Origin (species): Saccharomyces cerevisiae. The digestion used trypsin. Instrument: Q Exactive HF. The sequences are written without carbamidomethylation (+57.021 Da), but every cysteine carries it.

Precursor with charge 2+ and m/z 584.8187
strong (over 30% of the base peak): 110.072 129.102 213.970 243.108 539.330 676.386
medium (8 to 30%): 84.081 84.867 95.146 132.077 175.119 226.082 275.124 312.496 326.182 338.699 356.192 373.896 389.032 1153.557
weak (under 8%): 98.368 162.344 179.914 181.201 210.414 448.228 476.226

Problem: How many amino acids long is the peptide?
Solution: Length: 10 residues.

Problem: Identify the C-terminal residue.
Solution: Arginine (R)

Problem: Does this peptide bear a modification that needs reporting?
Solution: None.

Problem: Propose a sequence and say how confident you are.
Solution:
  NQLHHPVPAR, probability 99%

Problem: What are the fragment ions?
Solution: 110.072 is H immonium; 175.119 is y1; 226.082 is b2-NH3; 243.108 is b2; 275.124 is int. HH; 326.182 is y3-NH3; 338.699 is y6++; 356.192 is b3; 476.226 is b4-NH3; 539.330 is y5; 676.386 is y6